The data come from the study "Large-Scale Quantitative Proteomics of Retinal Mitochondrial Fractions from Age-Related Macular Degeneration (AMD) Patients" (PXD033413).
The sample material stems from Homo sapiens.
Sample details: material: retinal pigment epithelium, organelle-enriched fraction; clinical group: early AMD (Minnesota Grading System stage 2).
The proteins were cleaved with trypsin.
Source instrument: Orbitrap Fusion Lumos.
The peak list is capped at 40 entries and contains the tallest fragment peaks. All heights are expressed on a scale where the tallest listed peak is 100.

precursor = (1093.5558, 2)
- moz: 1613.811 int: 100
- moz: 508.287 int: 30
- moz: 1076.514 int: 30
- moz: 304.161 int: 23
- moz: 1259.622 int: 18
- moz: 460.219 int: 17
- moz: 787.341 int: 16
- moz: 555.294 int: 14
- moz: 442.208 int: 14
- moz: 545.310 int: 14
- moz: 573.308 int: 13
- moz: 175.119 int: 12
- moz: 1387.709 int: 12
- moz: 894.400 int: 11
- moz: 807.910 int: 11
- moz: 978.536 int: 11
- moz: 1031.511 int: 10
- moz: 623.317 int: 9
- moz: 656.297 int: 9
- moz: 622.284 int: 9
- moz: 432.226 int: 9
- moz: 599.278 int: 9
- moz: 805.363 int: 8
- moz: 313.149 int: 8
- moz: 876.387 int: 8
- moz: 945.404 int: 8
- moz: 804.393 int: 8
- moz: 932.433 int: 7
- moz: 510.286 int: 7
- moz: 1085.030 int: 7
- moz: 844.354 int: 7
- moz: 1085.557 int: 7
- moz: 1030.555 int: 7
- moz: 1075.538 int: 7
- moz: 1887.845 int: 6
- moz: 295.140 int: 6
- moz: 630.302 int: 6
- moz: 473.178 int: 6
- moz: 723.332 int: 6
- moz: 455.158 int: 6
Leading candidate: GPSAFIPEKEVVQANTVDER
Confidence in the match: very strong, 99%
Mods: none
Calculated monoisotopic mass: 2185.1015 Da
Precursor mass error: -2.0 ppm
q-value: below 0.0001
Protein: Sestrin-3 (SESN3, P58005)
Protein positions: 39-58
Protein's organism: Homo sapiens
Order not shown by the fragments: G1-A4, P7-E8, E10-V11, A14-D18
Peaks accounted for: 175.119 y1 | 304.161 y2 | 804.393 y7 | 932.433 y8 | 1031.511 y9 | 1259.622 y11 | 1387.709 y12 | 1613.811 y14 | 313.149 b4 | 460.219 b5 | 573.308 b6 | 295.140 b4-18 | 442.208 b5-18 | 555.294 b6-18 | 432.226 a5 | 545.310 a6 | 1085.030 prec-17(2+)